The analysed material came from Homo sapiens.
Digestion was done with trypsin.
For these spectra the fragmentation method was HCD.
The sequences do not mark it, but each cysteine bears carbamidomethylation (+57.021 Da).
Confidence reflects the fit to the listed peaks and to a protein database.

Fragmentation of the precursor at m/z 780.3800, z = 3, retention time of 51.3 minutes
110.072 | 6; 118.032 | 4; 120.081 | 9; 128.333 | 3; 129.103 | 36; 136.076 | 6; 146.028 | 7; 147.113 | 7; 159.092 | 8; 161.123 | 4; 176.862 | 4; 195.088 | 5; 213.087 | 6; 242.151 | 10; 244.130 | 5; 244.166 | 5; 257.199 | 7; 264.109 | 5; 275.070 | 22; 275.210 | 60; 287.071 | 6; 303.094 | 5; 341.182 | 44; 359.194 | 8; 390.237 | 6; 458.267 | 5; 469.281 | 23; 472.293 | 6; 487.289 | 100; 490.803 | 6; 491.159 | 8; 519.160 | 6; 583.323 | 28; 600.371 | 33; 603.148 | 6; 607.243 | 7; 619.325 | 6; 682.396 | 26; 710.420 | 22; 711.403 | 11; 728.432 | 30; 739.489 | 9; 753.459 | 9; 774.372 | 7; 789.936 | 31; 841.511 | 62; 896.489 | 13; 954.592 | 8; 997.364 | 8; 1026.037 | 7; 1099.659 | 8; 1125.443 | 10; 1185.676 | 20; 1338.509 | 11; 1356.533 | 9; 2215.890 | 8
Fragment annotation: {"y(1)": 147.113, "y(2)": 275.210, "y(3)": 390.237, "y(4)": 487.289, "y(5)": 600.371, "y(6)": 728.432, "y(7)": 841.511, "y(8)": 954.592, "y(11)": 1185.676, "y(15)++": 789.936, "y(17)++": 896.489, "y(1)-H2O": 129.103, "y(2)-H2O": 257.199, "y(4)-H2O": 469.281, "y(6)-H2O": 710.420, "y(6)-NH3": 711.403, "precursor-NH3+++": 774.372, "HG internal": 195.088, "PD internal": 213.087, "LQ internal": 242.151, "DK internal": 244.130, "PDK internal": 341.182, "imm H": 110.072, "imm W": 159.092}
Assignment: CEAWNVHGAQSGSILQLPDKK picked at isotope +1
Chance of being right: 0.80
Close rivals: CEAWN[Deamidated]VHGAQSGSILQLPDKK, probability 0.10
From protein: Sialic acid-binding Ig-like lectin 10 (SIGLEC10, Q96LC7); Measured neutral mass: 2338.118 Da (M+1 peak)